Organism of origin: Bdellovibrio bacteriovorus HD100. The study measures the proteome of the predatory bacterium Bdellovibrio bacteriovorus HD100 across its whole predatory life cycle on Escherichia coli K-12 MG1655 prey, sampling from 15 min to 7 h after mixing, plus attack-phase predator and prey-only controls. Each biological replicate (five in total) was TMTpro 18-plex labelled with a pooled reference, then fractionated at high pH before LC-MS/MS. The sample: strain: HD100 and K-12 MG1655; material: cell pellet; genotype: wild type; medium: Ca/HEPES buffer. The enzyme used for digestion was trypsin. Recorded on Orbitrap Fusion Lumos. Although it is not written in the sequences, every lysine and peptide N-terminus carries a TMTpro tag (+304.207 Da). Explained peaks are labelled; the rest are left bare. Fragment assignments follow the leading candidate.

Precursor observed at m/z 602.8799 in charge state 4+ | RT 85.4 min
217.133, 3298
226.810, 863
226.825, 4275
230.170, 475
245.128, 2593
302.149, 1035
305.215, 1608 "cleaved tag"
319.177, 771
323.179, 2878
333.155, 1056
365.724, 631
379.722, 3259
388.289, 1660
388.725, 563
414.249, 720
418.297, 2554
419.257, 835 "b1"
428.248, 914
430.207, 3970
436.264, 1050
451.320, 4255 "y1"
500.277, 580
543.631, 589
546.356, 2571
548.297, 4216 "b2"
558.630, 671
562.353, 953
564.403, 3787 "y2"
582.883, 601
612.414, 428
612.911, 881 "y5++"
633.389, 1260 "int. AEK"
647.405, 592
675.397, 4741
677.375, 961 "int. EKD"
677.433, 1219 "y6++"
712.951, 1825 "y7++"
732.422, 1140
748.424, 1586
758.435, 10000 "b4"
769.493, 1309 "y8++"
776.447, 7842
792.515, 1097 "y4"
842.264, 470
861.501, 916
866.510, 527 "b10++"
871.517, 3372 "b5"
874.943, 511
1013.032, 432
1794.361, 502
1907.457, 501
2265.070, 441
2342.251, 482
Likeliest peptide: NEPLLLAEKDLLK
Confidence: almost certain
Runners-up: -
Chemical formula: C92[13C]21H193N19[15N]6O30 | Calculated monoisotopic mass: 2407.4872 Da | Precursor error: +1.4 ppm | Intensity explained: 39% | Backbone bonds with an ion: 11 of 12 | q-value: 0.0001 | Protein: diguanylate cyclase (Bd3766, Q6MGZ9) | Location: 63-75